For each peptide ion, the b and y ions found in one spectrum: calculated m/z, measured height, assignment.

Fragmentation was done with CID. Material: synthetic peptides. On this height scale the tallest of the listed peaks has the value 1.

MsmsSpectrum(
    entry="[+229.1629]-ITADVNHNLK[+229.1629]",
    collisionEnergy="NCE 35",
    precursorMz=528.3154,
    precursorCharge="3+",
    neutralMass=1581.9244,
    mzs=np.array([427.76, 444.30, 477.29, 489.36, 490.77, 515.34, 534.80, 547.79, 570.32, 603.40, 604.34, 620.85, 630.37, 729.43, 740.46, 843.48, 854.50]),
    intensities=np.array([0.04, 0.03, 0.68, 0.62, 0.56, 0.03, 0.05, 0.44, 0.02, 0.72, 0.59, 0.04, 1.00, 0.18, 0.06, 0.46, 0.01]),
    assignment=["y5^2", "b2", "y6^2", "y2", "b7^2", "b3", "y7^2", "b8^2", "y8^2", "y3", "b9^2", "y9^2", "b4", "b5", "y4", "b6", "y5"]
)

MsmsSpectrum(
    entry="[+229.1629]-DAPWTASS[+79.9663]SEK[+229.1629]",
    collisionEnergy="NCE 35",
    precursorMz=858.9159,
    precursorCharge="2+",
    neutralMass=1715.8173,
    mzs=np.array([345.20, 376.28, 416.23, 459.21, 505.32, 509.74, 513.29, 592.35, 602.78, 686.82, 699.37, 759.35, 800.41, 846.38, 917.42, 958.48, 1018.47, 1125.48, 1204.54, 1212.51, 1341.56, 1372.63]),
    intensities=np.array([0.56, 0.85, 0.05, 0.04, 0.42, 0.02, 0.10, 0.02, 0.06, 0.10, 0.07, 0.09, 1.00, 0.06, 0.03, 0.03, 0.03, 0.02, 0.04, 0.24, 0.38, 0.35]),
    assignment=["b1", "y1", "b2", "y6^2", "y2", "y7^2", "b3", "y3", "y8^2", "y10^2", "b4", "y4", "b5", "y5", "y6", "b7", "y7", "b8", "y8", "b9", "b10", "y10"]
)

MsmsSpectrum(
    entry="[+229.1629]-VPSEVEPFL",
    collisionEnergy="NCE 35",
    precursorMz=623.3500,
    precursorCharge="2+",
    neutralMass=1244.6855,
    mzs=np.array([279.17, 329.24, 376.22, 505.27, 604.33, 642.37, 741.43, 870.48, 917.46]),
    intensities=np.array([0.03, 0.03, 0.70, 0.07, 0.02, 0.03, 0.10, 1.00, 0.03]),
    assignment=["y2", "b1", "y3", "y4", "y5", "b4", "b5", "b6", "y8"]
)

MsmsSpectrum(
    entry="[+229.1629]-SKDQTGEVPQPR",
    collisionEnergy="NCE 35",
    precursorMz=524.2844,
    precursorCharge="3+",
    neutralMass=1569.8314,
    mzs=np.array([175.12, 249.15, 272.17, 280.67, 298.68, 344.70, 391.71, 395.22, 400.23, 423.73, 442.24, 445.30, 488.25, 497.28, 506.26, 537.79, 560.32, 563.78, 586.31, 596.35, 627.83, 650.34, 688.38, 698.87, 725.39, 782.42, 789.43, 883.46, 975.49, 1074.56]),
    intensities=np.array([0.03, 0.10, 0.12, 0.02, 0.03, 0.08, 0.03, 0.27, 0.04, 0.04, 0.11, 0.08, 0.14, 1.00, 0.15, 0.38, 0.05, 0.03, 0.05, 0.15, 0.01, 0.13, 0.07, 0.03, 0.07, 0.20, 0.03, 0.06, 0.02, 0.03]),
    assignment=["y1", "y4^2", "y2", "b3^2", "y5^2", "b4^2", "y7^2", "b5^2", "y3", "b6^2", "y8^2", "b2", "b7^2", "y4", "y9^2", "b8^2", "b3", "y10^2", "b9^2", "y5", "y11^2", "b10^2", "b4", "b11^2", "y6", "y7", "b5", "y8", "b7", "b8"]
)

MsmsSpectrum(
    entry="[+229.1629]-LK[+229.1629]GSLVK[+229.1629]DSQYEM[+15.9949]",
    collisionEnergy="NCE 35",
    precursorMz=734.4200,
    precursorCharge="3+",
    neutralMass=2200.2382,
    mzs=np.array([422.79, 458.16, 479.33, 673.25, 679.35, 707.49, 722.86, 765.01, 808.52, 872.55, 954.08, 1018.60]),
    intensities=np.array([0.03, 0.03, 0.06, 0.06, 1.00, 0.33, 0.03, 0.48, 0.03, 0.21, 0.15, 0.24]),
    assignment=["b4^2", "y3", "b5^2", "y5", "y9^2", "b7^2", "y10^2", "b8^2", "b9^2", "b10^2", "b11^2", "b12^2"]
)

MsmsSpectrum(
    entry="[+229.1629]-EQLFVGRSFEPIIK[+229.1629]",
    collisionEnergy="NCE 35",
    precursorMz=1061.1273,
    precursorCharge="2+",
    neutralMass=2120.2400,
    mzs=np.array([359.21, 376.28, 487.27, 489.36, 530.31, 573.83, 600.36, 602.44, 638.38, 647.36, 687.92, 699.50, 711.88, 747.42, 760.41, 761.45, 816.95, 818.00, 828.54, 846.49, 873.49, 882.02, 903.51, 975.61, 1062.64, 1146.65, 1218.74, 1275.76, 1293.72, 1374.83, 1422.76, 1519.81, 1521.90, 1632.89, 1634.98, 1745.98, 1763.04]),
    intensities=np.array([0.10, 0.39, 0.16, 0.27, 0.02, 0.02, 0.15, 0.05, 0.02, 0.04, 0.03, 1.00, 0.13, 0.32, 0.16, 0.06, 0.32, 0.09, 0.08, 0.26, 0.32, 0.73, 0.07, 0.12, 0.02, 0.06, 0.04, 0.24, 0.13, 0.09, 0.86, 0.01, 0.11, 0.17, 0.05, 0.35, 0.07]),
    assignment=["b1", "y1", "b2", "y2", "b7^2", "b8^2", "b3", "y3", "y9^2", "b9^2", "y10^2", "y4", "b10^2", "b4", "b11^2", "y11^2", "b12^2", "y12^2", "y5", "b5", "b13^2", "y13^2", "b6", "y6", "y7", "b8", "y8", "y9", "b9", "y10", "b10", "b11", "y11", "b12", "y12", "b13", "y13"]
)

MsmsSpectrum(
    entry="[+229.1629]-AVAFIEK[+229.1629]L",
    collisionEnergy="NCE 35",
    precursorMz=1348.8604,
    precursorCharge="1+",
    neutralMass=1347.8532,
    mzs=np.array([400.28, 471.31, 489.36, 618.38, 731.47, 860.51, 878.55, 949.59, 1048.66, 1217.77]),
    intensities=np.array([0.05, 0.12, 0.15, 0.39, 0.33, 0.30, 0.19, 0.25, 0.20, 1.00]),
    assignment=["b2", "b3", "y2", "b4", "b5", "b6", "y5", "y6", "y7", "b7"]
)

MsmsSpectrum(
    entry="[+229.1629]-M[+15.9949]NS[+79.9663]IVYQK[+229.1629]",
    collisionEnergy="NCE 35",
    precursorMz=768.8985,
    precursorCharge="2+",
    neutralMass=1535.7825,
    mzs=np.array([376.28, 377.21, 491.25, 504.33, 523.78, 667.40, 870.40, 879.55, 1033.46, 1046.55, 1160.59, 1161.52]),
    intensities=np.array([0.37, 0.11, 0.08, 0.43, 0.03, 1.00, 0.30, 0.86, 0.13, 0.07, 0.12, 0.16]),
    assignment=["y1", "b1", "b2", "y2", "y6^2", "y3", "b5", "y5", "b6", "y6", "y7", "b7"]
)

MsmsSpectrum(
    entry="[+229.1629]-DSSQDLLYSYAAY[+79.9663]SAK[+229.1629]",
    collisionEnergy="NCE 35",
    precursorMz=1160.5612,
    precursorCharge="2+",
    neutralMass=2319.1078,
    mzs=np.array([345.20, 376.28, 432.23, 447.31, 519.26, 534.34, 647.32, 762.35, 777.37, 848.41, 875.43, 901.43, 919.45, 944.95, 988.51, 1082.51, 1151.58, 1169.54, 1238.61, 1332.61, 1401.67, 1445.69, 1472.71, 1543.75, 1558.78, 1673.80, 1786.78, 1873.81, 1888.89, 1944.85, 1975.93]),
    intensities=np.array([0.09, 0.30, 0.05, 0.06, 0.03, 0.26, 0.11, 1.00, 0.16, 0.26, 0.47, 0.03, 0.37, 0.02, 0.72, 0.36, 0.38, 0.29, 0.16, 0.43, 0.10, 0.24, 0.19, 0.11, 0.54, 0.08, 0.06, 0.02, 0.05, 0.06, 0.13]),
    assignment=["b1", "y1", "b2", "y2", "b3", "y3", "b4", "b5", "y4", "y5", "b6", "y13^2", "y6", "y14^2", "b7", "y7", "b8", "y8", "b9", "y9", "b10", "y10", "b11", "b12", "y11", "y12", "b13", "b14", "y14", "b15", "y15"]
)

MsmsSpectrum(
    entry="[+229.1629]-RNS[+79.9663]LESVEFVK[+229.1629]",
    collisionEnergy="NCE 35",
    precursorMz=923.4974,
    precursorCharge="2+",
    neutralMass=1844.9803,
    mzs=np.array([376.28, 386.27, 425.77, 455.22, 469.28, 475.34, 500.31, 533.80, 548.27, 590.34, 612.79, 622.41, 667.31, 673.84, 686.33, 730.87, 735.86, 751.46, 780.40, 850.52, 909.44, 937.56, 996.47, 1066.60, 1095.54, 1179.68, 1224.58, 1346.68, 1371.65, 1460.72, 1470.72]),
    intensities=np.array([1.00, 0.21, 0.01, 0.02, 0.02, 0.30, 0.15, 0.03, 0.02, 0.02, 0.05, 0.92, 0.05, 0.04, 0.18, 0.06, 0.65, 0.76, 0.10, 0.38, 0.31, 0.89, 0.04, 0.46, 0.10, 0.61, 0.41, 0.11, 0.15, 0.10, 0.52]),
    assignment=["y1", "b1", "y5^2", "b5^2", "y6^2", "y2", "b2", "y7^2", "b7^2", "y8^2", "b8^2", "y3", "b3", "y9^2", "b9^2", "y10^2", "b10^2", "y4", "b4", "y5", "b5", "y6", "b6", "y7", "b7", "y8", "b8", "y9", "b9", "y10", "b10"]
)

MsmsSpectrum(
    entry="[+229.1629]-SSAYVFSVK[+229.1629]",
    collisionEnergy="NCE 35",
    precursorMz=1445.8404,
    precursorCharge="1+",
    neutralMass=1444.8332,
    mzs=np.array([404.23, 475.27, 562.38, 638.33, 709.44, 737.40, 808.51, 884.47, 971.58, 1042.61, 1070.57, 1129.65]),
    intensities=np.array([0.02, 0.28, 0.33, 0.69, 0.67, 0.93, 0.26, 0.91, 1.00, 0.29, 0.32, 0.29]),
    assignment=["b2", "b3", "y3", "b4", "y4", "b5", "y5", "b6", "y6", "y7", "b8", "y8"]
)

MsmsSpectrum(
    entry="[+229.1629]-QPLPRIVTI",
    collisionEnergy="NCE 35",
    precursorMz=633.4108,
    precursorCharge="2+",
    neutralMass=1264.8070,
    mzs=np.array([233.15, 358.23, 411.26, 445.30, 455.28, 467.81, 517.34, 567.86, 568.37, 601.40, 698.46, 811.54, 908.59, 1033.67]),
    intensities=np.array([0.02, 0.47, 0.15, 0.03, 0.02, 0.04, 0.13, 0.07, 0.29, 0.02, 0.09, 0.02, 1.00, 0.02]),
    assignment=["y2", "b1", "b5^2", "y4", "b2", "b6^2", "b7^2", "b8^2", "b3", "y5", "y6", "y7", "y8", "b7"]
)